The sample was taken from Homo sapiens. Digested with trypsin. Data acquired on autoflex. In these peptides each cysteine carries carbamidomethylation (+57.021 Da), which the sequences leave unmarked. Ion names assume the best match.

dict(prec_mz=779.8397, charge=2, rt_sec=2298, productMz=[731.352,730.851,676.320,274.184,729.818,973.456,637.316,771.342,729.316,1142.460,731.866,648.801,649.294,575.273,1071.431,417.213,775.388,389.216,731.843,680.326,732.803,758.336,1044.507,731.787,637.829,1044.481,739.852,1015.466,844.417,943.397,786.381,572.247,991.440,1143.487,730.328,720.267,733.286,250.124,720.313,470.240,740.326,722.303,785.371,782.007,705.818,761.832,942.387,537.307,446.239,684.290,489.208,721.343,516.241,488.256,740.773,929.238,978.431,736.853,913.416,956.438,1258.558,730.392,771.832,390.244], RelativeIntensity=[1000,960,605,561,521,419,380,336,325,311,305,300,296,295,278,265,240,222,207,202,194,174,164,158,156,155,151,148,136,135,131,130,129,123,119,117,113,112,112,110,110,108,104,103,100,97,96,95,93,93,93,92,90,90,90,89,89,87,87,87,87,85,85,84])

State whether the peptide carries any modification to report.
Yes, it is modified: phosphorylation on S7.

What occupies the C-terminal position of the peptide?
R, arginine.

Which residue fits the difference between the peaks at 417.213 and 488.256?
It works out to 71.043, which fits alanine (A) (residue mass 71.037).

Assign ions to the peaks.
- 274.184: y2
- 389.216: y3
- 417.213: b4
- 446.239: y4
- 470.240: b5-H2O
- 488.256: b5
- 516.241: int(PAFAE)
- 575.273: y5
- 676.320: y6
- 680.326: y13-H3PO4^2
- 720.313: y13-H2O^2
- 729.316: y13^2
- 729.818: y13^2 13C
- 730.851: precursor-H3PO4^2
- 731.352: precursor-H3PO4^2 13C
- 771.342: precursor-NH3^2
- 775.388: y7
- 785.371: b8-H3PO4
- 844.417: y8-H3PO4
- 942.387: y8
- 973.456: y9-H3PO4
- 1015.466: b10-H3PO4
- 1044.507: y10-H3PO4
- 1071.431: y9
- 1142.460: y10

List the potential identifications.
  TPAFAES[Phospho]VTEGDVR - very strong, 99%

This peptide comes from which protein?
Dihydrolipoyllysine-residue succinyltransferase component of 2-oxoglutarate dehydrogenase complex, mitochondrial (DLST, P36957), residues 75 to 88.

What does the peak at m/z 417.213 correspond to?
m/z 417.213 is due to b4, that is, the first 4 residues (TPAF), charge 1+.

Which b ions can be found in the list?
b4 and b5.

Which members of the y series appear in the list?
y2, y3, y4, y5, y6, y7, y8, y9, y10 and y13.